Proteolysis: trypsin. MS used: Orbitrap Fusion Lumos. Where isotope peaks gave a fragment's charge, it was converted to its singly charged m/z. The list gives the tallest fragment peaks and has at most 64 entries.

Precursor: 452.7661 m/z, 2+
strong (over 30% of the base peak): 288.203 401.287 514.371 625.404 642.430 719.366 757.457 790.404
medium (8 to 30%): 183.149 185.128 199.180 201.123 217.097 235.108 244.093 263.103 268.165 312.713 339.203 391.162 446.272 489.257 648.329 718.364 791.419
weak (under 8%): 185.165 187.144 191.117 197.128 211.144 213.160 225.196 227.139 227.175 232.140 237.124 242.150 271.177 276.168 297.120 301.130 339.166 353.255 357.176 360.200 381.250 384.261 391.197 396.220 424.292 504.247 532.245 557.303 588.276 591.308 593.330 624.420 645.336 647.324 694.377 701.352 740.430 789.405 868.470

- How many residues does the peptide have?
  The peptide has 7 residues.

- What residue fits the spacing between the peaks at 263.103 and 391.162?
  Between the peaks lies a gap of 128.059, matching glutamine (Q), for which the residue mass is 128.059.

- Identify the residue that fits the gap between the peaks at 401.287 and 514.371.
  The match is leucine or isoleucine (L/I): gap 113.084, residue mass 113.084.

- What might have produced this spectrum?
  FDQLIIR
Estimated confidence: 0.99
Also possible: none in contention

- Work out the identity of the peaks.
  m/z 642.430: y5
m/z 757.457: y6
m/z 514.371: y4
m/z 401.287: y3
m/z 625.404: y5-17
m/z 288.203: y2
m/z 235.108: a2
m/z 263.103: b2
m/z 391.162: b3
m/z 244.093: int DQ
m/z 199.180: int LI-28
m/z 271.177: y2-17
m/z 740.430: y6-17
m/z 227.175: int LI
m/z 384.261: y3-17
m/z 357.176: int DQL
m/z 504.247: b4
m/z 242.150: int QL

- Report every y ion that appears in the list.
  y2, y3, y4, y5 and y6.

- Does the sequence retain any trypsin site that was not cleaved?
  Zero.

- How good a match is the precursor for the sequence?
  The calculated m/z comes out at 452.7662, for an error of -0.2 ppm.